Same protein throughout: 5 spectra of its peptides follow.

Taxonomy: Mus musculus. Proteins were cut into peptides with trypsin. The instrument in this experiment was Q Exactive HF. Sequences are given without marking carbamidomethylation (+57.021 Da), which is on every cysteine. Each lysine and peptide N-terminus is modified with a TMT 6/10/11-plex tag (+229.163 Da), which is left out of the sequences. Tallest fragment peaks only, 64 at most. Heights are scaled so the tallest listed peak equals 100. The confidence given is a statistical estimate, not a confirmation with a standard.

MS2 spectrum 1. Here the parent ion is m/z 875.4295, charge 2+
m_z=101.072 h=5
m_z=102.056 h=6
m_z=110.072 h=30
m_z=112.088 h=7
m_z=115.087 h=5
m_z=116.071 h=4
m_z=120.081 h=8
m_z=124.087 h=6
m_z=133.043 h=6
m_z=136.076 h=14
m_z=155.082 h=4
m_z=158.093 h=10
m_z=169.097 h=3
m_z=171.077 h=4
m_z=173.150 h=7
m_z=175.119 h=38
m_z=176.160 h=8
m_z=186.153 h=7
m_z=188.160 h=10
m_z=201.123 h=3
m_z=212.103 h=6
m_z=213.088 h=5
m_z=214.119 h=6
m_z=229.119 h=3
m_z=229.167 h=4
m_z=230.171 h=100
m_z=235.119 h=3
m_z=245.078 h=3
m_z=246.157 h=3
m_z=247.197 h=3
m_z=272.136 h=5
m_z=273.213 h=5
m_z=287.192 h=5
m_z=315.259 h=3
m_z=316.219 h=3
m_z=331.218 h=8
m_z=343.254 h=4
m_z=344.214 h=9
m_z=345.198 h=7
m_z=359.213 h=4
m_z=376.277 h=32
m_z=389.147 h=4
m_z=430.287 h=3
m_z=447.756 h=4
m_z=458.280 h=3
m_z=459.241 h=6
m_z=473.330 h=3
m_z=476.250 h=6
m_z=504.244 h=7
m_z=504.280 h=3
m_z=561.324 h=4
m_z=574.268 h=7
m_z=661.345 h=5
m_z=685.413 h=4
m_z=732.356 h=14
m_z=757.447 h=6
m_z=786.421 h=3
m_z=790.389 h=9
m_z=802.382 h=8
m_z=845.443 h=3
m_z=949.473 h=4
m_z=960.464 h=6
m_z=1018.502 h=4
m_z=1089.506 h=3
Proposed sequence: NCIDIDECLVNR
Confidence in the match: confident, 99%
What each peak is:
* 175.12 = y1 +R
* 661.35 = y5
* 790.39 = y6 +E
* 1018.50 = y8 +ID
* 344.21 = b1 +N
* 504.24 = b2 +C
* 732.36 = b4 +ID
* 845.44 = b5 +I
* 960.46 = b6 +D
* 1089.51 = b7 +E
* 158.09 = y1-NH3
* 272.14 = y2-NH3
* 316.22 = a1
* 476.25 = a2
* 389.15 = internal CID
* 102.06 = E immonium
* 112.09 = R-NH3 immonium
* 133.04 = C(cam) immonium
* 230.17 = intact tag

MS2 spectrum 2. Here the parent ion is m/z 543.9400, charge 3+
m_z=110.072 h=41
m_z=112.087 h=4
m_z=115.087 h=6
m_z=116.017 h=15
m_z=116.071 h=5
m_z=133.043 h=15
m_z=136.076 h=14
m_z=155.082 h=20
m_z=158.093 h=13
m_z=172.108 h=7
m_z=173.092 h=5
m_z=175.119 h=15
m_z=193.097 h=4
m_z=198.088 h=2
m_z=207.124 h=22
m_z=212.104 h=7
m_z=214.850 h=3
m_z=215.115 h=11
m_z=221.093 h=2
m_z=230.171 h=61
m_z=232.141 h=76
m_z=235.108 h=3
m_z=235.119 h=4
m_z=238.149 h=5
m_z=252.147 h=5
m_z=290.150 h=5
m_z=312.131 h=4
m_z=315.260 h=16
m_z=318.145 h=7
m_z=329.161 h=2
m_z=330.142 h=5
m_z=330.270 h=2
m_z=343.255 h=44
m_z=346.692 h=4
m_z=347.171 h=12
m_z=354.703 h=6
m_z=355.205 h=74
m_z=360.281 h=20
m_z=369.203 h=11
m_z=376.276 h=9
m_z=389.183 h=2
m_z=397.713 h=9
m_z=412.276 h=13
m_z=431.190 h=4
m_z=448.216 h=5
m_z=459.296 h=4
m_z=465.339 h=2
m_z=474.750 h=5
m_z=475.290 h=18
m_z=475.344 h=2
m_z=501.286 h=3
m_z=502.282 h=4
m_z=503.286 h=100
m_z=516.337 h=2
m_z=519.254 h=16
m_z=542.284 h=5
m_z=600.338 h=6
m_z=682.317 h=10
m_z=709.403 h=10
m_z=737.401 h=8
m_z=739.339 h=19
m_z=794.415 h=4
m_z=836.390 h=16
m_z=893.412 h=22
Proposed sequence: ICPHGPGYATDGR
Confidence in the match: confident, 99%
What each peak is:
* 175.12 = y1 +R
* 232.14 = y2 +G
* 347.17 = y3 +D
* 448.22 = y4 +T
* 519.25 = y5 +A
* 682.32 = y6 +Y
* 739.34 = y7 +G
* 836.39 = y8 +P
* 893.41 = y9 +G
* 343.26 = b1 +I
* 503.29 = b2 +C
* 600.34 = b3 +P
* 737.40 = b4 +H
* 369.20 = b4++
* 794.42 = b5 +G
* 397.71 = b5++
* 474.75 = b7++ +PG
* 158.09 = y1-NH3
* 215.12 = y2-NH3
* 329.16 = y3-H2O
* 330.14 = y3-NH3
* 431.19 = y4-NH3
* 315.26 = a1
* 475.29 = a2
* 709.40 = a4
* 155.08 = internal GP
* 173.09 = internal AT
* 193.10 = internal GY-CO
* 207.12 = internal PH-CO
* 212.10 = internal GPG
* 221.09 = internal GY
* 235.11 = internal YA
* 235.12 = internal PH
* 318.15 = internal PGY
* 389.18 = internal PGYA
* 110.07 = H immonium
* 112.09 = R-NH3 immonium
* 133.04 = C(cam) immonium
* 136.08 = Y immonium
* 230.17 = intact tag

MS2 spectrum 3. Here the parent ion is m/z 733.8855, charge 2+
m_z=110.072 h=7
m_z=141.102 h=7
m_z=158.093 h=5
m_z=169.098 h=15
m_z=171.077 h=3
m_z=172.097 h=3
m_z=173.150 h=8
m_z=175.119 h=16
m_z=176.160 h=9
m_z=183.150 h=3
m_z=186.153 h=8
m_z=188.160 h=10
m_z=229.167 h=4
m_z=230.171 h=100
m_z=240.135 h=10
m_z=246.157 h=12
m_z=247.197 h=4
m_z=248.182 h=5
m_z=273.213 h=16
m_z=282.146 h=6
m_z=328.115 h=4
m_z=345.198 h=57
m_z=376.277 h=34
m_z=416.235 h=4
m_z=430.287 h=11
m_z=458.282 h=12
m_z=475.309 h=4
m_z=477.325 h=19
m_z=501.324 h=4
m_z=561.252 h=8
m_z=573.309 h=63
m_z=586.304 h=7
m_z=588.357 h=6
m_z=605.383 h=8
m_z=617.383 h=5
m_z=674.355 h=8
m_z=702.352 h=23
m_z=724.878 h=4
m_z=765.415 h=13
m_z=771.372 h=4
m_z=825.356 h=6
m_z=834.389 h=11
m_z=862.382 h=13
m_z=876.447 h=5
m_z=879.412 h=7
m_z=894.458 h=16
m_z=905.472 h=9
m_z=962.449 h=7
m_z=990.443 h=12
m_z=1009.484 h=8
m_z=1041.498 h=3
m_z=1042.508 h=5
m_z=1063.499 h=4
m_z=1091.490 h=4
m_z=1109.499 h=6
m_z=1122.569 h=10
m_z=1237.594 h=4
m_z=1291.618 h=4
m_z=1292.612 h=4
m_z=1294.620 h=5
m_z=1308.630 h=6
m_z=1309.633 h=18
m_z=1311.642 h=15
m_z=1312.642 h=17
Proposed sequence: DLDECQTK
Confidence in the match: confident, 99%
What each peak is:
* 376.28 = y1 +K
* 477.33 = y2 +T
* 605.38 = y3 +Q
* 765.42 = y4 +C
* 894.46 = y5 +E
* 1009.48 = y6 +D
* 1122.57 = y7 +L
* 345.20 = b1 +D
* 458.28 = b2 +L
* 573.31 = b3 +D
* 702.35 = b4 +E
* 862.38 = b5 +C
* 990.44 = b6 +Q
* 1091.49 = b7 +T
* 588.36 = y3-NH3
* 876.45 = y5-H2O
* 430.29 = a2
* 674.36 = a4
* 834.39 = a5
* 962.45 = a6
* 1063.50 = a7
* 724.88 = precursor-H2O++
* 230.17 = intact tag

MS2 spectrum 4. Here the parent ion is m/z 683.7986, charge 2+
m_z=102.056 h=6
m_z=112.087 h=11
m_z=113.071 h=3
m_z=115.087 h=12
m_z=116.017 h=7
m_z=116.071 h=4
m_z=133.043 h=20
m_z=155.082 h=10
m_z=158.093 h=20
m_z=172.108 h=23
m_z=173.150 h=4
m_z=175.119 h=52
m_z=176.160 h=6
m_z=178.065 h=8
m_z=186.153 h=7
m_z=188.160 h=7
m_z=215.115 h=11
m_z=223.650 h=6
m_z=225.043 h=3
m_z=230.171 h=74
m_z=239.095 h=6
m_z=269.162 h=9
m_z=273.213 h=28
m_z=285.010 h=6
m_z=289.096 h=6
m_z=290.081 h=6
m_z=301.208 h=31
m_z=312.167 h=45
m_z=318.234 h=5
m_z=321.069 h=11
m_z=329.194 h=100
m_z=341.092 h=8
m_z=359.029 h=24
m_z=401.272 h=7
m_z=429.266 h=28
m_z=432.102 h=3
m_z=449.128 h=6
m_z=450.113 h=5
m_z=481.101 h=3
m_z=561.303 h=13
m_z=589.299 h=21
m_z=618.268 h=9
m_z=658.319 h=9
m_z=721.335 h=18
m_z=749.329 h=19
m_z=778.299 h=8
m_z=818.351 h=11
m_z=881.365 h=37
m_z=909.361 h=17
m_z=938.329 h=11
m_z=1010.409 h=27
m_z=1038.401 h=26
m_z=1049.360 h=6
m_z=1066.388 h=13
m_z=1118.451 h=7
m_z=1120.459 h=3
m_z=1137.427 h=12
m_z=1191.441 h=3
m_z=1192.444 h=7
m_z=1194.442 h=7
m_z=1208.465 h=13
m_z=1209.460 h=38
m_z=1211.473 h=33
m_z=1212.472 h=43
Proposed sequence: AQCCCEPGR
Confidence in the match: confident, 99%
What each peak is:
* 175.12 = y1 +R
* 329.19 = y3 +PG
* 618.27 = y5 +CE
* 778.30 = y6 +C
* 938.33 = y7 +C
* 1066.39 = y8 +Q
* 301.21 = b1 +A
* 429.27 = b2 +Q
* 589.30 = b3 +C
* 749.33 = b4 +C
* 909.36 = b5 +C
* 1038.40 = b6 +E
* 158.09 = y1-NH3
* 215.12 = y2-NH3
* 312.17 = y3-NH3
* 1049.36 = y8-NH3
* 273.21 = a1
* 401.27 = a2
* 561.30 = a3
* 721.34 = a4
* 881.37 = a5
* 1010.41 = a6
* 155.08 = internal PG
* 289.10 = internal QC
* 290.08 = internal CE
* 321.07 = internal CC
* 432.10 = internal CCE-H2O
* 449.13 = internal QCC
* 450.11 = internal CCE
* 481.10 = internal CCC
* 102.06 = E immonium
* 112.09 = R-NH3 immonium
* 133.04 = C(cam) immonium
* 230.17 = intact tag

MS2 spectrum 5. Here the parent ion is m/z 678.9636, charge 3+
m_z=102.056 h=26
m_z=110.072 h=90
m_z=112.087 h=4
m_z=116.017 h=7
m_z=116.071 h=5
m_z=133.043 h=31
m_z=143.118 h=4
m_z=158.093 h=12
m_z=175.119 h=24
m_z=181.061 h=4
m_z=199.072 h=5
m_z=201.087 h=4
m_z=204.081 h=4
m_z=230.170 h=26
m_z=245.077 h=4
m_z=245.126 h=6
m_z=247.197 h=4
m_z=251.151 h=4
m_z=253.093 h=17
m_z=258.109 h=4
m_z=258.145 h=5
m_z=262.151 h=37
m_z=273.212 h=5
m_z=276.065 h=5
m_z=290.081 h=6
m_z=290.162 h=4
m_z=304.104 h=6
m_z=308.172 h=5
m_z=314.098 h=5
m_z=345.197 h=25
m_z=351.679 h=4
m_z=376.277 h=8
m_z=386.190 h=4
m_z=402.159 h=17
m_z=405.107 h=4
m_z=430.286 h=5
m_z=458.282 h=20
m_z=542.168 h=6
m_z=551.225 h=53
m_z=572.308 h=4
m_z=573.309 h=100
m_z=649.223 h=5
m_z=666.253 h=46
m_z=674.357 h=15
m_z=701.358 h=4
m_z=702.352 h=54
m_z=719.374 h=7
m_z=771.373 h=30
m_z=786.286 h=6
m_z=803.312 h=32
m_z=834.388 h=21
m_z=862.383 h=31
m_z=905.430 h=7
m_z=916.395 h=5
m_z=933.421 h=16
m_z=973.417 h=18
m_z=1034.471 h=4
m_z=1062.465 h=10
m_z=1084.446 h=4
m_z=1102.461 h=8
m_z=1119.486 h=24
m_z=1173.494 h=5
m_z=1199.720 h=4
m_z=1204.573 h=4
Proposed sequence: DLDECAEGLHDCESR
Confidence in the match: confident, 99%
What each peak is:
* 175.12 = y1 +R
* 262.15 = y2 +S
* 551.23 = y4 +CE
* 666.25 = y5 +D
* 803.31 = y6 +H
* 402.16 = y6++
* 916.40 = y7 +L
* 973.42 = y8 +G
* 1102.46 = y9 +E
* 1173.49 = y10 +A
* 345.20 = b1 +D
* 458.28 = b2 +L
* 573.31 = b3 +D
* 702.35 = b4 +E
* 862.38 = b5 +C
* 933.42 = b6 +A
* 1062.47 = b7 +E
* 1119.49 = b8 +G
* 158.09 = y1-NH3
* 245.13 = y2-NH3
* 649.22 = y5-NH3
* 786.29 = y6-NH3
* 1084.45 = y9-H2O
* 430.29 = a2
* 674.36 = a4
* 834.39 = a5
* 905.43 = a6
* 1034.47 = a7
* 201.09 = internal AE
* 245.08 = internal DE
* 251.15 = internal LH
* 253.09 = internal HD
* 258.11 = internal AEG
* 276.07 = internal DC
* 290.08 = internal EC
* 308.17 = internal GLH
* 405.11 = internal DEC
* 542.17 = internal HDCE
* 102.06 = E immonium
* 110.07 = H immonium
* 112.09 = R-NH3 immonium
* 133.04 = C(cam) immonium
* 230.17 = intact tag

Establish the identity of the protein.
Fibrillin-2 (Fbn2, Q61555).